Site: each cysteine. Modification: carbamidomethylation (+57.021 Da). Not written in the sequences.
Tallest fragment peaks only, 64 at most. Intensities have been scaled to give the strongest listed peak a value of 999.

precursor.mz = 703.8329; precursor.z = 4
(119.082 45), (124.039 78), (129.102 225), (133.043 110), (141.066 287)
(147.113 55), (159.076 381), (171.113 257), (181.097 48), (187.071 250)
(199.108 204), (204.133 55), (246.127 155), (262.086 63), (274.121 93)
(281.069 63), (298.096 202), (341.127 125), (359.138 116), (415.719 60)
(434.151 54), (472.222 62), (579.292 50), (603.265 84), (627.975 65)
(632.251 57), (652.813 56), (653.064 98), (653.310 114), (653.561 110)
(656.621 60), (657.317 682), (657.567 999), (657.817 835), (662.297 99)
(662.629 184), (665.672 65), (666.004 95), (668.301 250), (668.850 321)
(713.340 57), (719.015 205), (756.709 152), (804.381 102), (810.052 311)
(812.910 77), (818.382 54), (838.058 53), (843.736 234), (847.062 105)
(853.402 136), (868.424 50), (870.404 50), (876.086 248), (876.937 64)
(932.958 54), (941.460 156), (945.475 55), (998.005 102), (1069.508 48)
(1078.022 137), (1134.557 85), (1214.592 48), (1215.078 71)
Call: GEPTCLCIEQCKPHKRPVCGSNGK - 99%
Elemental formula: C114H190N38O37S4
Calculated monoisotopic mass: 2811.3037 Da
Precursor mass error: -0.4 ppm
Share of listed intensity explained: 67%
From protein: Follistatin-related protein 1 (FSTL1, Q12841)
Protein's organism: Homo sapiens
Ions assigned:
mz,ion
129.102,y1-H2O
133.043,immonium C(cam)
147.113,y1
159.076,a2
187.071,b2
204.133,y2
341.127,internal PTC-H2O
359.138,internal PTC
434.151,internal CLC
472.222,internal PTCL
627.975,y16+++
632.251,internal PTCLC
657.317,y22++++
657.567,y22++++ iso1
657.817,y22++++ iso2
665.672,y17+++
666.004,y17+++ iso1
668.850,y12++
719.015,y18+++
756.709,y19+++
810.052,y20+++
812.910,y14++
818.382,y8
843.736,y21+++
868.424,y15-NH3++
870.404,b22+++
876.086,y22+++
876.937,y15++
932.958,y16-NH3++
941.460,y16++
998.005,y17++
1069.508,y18-NH3++
1078.022,y18++
1134.557,y19++

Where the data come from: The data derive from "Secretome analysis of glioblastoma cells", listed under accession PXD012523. Organism(s): Homo sapiens. Experimental condition: strain: LN308 glioblastoma cell line; material: conditioned medium (secretome); medium: serum-free DMEM; extract: ethanol-precipitated proteins, tryptic digest. Proteins were cut into peptides with trypsin. Which instrument and fragmentation? Q Exactive and HCD.